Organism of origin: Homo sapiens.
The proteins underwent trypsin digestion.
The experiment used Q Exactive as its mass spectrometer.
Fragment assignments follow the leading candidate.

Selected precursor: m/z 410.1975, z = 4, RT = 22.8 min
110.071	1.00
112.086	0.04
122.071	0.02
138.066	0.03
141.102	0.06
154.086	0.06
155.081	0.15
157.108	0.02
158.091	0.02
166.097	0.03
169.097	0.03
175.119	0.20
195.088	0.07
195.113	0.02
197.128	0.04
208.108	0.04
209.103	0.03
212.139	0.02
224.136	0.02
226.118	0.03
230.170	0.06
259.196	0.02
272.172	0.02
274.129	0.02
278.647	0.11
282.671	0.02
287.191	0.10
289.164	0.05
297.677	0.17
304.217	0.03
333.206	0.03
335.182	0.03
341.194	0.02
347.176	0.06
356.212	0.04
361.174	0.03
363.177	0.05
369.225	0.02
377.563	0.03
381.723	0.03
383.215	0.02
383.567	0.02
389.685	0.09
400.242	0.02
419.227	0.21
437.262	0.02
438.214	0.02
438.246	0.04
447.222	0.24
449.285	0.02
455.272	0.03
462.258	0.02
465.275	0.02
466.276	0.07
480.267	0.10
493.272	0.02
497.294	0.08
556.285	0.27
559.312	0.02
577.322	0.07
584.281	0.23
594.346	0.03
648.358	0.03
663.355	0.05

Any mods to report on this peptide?
Yes, as follows: a TMT 6/10/11-plex tag on the N-terminus, carbamidomethylation on C2 and phosphorylation on S10.

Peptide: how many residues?
Number of residues: 12.

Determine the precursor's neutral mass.
1636.761 Da, found by subtracting 1.00728 from the m/z and multiplying the difference by 4.

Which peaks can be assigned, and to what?
y_1 +R = 175.119 | b_1 +(+229.16)-G = 287.191 | b_2 +C(+57.02) = 447.222 | b_3 +H = 584.281 | b_4^2+ +H = 361.174 | b_5^2+ +G = 389.685 | b_6^2+ +P = 438.214 | y_1-18 = 157.108 | y_1-17 = 158.091 | y_3-98 = 400.242 | y_4-98 = 497.294 | y_5-98 = 594.346 | y_5-98^2+ = 297.677 | y_7-98^2+ = 381.723 | a_1 = 259.196 | a_2 = 419.227 | a_3 = 556.285 | int. PA-28 = 141.102 | int. GP = 155.081 | int. PA = 169.097 | int. HG = 195.088 | int. PP = 195.113 | int. GPA = 226.118 | int. HGPA = 363.177 | imm. H = 110.071 | imm. R-17 = 112.086 | tag ion = 230.170

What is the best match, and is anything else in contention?
(+229.16)-GC(+57.02)HHGPAPPS(+79.97)RR
Confidence: 99%